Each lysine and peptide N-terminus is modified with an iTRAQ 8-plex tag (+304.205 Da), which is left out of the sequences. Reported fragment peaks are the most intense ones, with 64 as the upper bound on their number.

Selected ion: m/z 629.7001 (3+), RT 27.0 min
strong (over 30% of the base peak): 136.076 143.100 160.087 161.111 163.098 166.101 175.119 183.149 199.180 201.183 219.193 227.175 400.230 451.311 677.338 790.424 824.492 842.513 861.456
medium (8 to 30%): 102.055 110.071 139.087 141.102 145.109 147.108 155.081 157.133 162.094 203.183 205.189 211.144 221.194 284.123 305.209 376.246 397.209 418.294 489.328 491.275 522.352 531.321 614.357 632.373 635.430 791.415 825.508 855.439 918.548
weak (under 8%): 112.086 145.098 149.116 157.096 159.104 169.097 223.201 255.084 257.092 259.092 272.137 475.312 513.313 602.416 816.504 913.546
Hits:
* GEADLAIAPLTLTAAR, probability 99%
Molecular formula: C76[13C]7H143N22[15N]O26
Error: +0.3 ppm
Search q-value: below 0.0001
From protein: Glutamate receptor (A0A3Q1H3Y7)
Residues: 92-107
Taxon: Acanthochromis polyacanthus
Precursor neutral mass: 1886.078 Da
Order not shown by the fragments: G1-E2, A3-D4, P9-L10, L12-A15
Interpreted peaks: {"175.119": "y1", "861.456": "b6", "400.230": "y4-H2O", "677.338": "b4", "842.513": "y8", "790.424": "b5", "824.492": "y8-H2O", "632.373": "y6", "614.357": "y6-H2O", "491.275": "b2", "102.055": "Imm-E", "531.321": "y5", "112.086": "Imm-R-NH3", "513.313": "y5-H2O", "913.546": "y9"}

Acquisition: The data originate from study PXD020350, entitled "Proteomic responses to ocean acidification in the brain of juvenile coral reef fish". Sample source (organism): Acanthochromis polyacanthus. Sample details: material: whole brain; time: juvenile, 5 weeks old; extract: protein, tryptic peptides, SCX fractionated; mixed channels: control and elevated CO2 (short-term, long-term, inter-generational) for sensitive and tolerant parental phenotypes. Cleavage enzyme: trypsin. Instrument = Q Exactive HF.